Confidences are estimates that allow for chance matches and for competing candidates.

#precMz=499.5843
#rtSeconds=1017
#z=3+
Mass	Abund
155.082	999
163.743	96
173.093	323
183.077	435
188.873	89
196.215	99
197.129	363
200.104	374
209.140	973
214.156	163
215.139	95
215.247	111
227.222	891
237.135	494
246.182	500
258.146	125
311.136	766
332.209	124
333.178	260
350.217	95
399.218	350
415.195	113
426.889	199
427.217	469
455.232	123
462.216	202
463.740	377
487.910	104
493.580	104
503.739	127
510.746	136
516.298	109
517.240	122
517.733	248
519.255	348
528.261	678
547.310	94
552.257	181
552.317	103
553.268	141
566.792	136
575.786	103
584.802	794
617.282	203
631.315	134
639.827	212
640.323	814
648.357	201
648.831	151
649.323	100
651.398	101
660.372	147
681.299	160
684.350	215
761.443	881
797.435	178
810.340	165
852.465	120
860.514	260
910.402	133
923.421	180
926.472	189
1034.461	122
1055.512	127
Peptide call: EAQLEEHREQ[Deamidated]VK (95%)
Molecular formula: C62H101N19O24
Mass error: +2.9 ppm
Matched intensity: 45%
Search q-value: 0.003
Taxon: Danio rerio
Measured neutral mass: 1495.731 Da
Order not fixed by the main ion series: R8-Q10, V11-K12
Matched peaks:
| m/z | ion |
|---|---|
| 246.182 | y2 +VK |
| 660.372 | y5 +REQ[Deamidated] |
| 797.435 | y6 +H |
| 399.218 | y6^2 |
| 926.472 | y7 +E |
| 463.740 | y7^2 |
| 1055.512 | y8 +E |
| 528.261 | y8^2 |
| 584.802 | y9^2 +L |
| 648.831 | y10^2 +Q |
| 684.350 | y11^2 +A |
| 455.232 | y7-NH3^2 |
| 519.255 | y8-H2O^2 |
| 639.827 | y10-H2O^2 |
| 640.323 | y10-NH3^2 |
| 183.077 | b2-H2O |
| 311.136 | b3-H2O |
| 553.268 | b5-H2O |
| 617.282 | b10-H2O^2 |
| 173.093 | a2 |
| 493.580 | p-H2O^3 |
| 200.104 | int. AQ |
| 415.195 | int. REQ[Deamidated] |
| 552.257 | int. EEHR |

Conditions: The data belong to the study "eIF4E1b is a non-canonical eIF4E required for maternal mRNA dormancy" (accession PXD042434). The sample analysed here came from Danio rerio. Digestion was done with trypsin. The technique used to fragment the peptides was HCD.